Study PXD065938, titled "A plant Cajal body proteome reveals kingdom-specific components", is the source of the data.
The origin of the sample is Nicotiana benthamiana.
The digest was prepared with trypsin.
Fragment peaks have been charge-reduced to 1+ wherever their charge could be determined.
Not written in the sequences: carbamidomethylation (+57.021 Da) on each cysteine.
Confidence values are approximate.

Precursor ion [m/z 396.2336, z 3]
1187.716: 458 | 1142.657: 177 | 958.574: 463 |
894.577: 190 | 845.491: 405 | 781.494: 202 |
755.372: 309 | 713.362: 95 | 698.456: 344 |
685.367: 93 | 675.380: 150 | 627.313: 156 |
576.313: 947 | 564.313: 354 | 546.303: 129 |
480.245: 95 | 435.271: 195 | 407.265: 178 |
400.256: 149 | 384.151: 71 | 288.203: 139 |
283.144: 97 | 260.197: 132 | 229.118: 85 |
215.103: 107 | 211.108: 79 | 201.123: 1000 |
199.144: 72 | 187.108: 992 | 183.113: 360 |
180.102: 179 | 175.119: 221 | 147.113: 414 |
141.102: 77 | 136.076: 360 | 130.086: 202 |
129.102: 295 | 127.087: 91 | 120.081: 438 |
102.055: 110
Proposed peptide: DIIM[Oxidation]GIKPGVK - very high, 99%
PTMs: oxidation on M4
Chemical formula: C53H95N13O15S
Theoretical neutral mass: 1185.6791 Da
Bond coverage: 5 of 10
Measured neutral mass: 1185.679 Da
Assigned peaks: {"y1-H2O+": 129.102, "y1-NH3+": 130.086, "y1+": 147.113, "a2+": 201.123, "b2-H2O+": 211.108, "b2+": 229.118, "y4+": 400.256, "y7+": 698.456, "y8-CH4SO+": 781.494, "y8+": 845.491, "y9-CH4SO+": 894.577, "y9+": 958.574}